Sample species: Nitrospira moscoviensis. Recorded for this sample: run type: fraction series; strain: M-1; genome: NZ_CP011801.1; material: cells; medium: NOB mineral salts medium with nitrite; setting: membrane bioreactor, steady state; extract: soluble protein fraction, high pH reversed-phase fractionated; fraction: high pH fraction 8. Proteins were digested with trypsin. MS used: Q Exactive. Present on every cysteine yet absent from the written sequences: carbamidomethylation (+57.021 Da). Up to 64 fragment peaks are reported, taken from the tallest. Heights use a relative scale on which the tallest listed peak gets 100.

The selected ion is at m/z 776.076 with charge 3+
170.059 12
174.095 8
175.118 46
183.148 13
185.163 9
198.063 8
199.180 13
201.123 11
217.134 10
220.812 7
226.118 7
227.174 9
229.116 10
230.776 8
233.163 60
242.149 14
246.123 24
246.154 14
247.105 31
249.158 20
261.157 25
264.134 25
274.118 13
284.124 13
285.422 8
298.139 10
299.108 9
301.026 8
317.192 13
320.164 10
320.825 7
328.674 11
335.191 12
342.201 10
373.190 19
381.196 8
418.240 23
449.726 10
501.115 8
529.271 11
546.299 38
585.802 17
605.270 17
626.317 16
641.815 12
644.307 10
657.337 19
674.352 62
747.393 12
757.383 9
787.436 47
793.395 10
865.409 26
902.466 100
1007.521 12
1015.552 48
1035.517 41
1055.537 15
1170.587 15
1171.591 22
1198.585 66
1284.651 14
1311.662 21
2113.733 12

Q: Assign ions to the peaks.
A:
ion	m/z
y1	175.12
y2	246.15
y3	317.19
y4	418.24
y5	546.30
y6	674.35
y7	787.44
y8	902.47
y9	1015.55
b2	261.16
b7	865.41
b9	1035.52
b10	1198.59
b11	1311.66
y5-NH3	529.27
y6-NH3	657.34
y6-H2O^2+	328.67
a2	233.16
a9	1007.52
a10	1170.59
int II-CO	199.18
int ID-CO	201.12
int II	227.17
int ID	229.12
int LQ	242.15
int IID	342.20
a10 13C	1171.59

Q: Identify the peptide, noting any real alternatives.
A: FLFGERN(deam)GIYIIDLQQTAAR
Chance of being right: 95%

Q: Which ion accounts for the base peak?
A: Ion: y8. m/z: 902.466. Corresponds to the last 8 residues (DLQQTAAR), charge 1+.

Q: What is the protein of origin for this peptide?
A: Small ribosomal subunit protein uS2 (rpsB, A0A0K2GB56), residues 30 to 49.

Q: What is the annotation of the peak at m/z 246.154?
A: m/z: 246.154 | Ion: y2 | Description: the last 2 residues (AR), charge 1+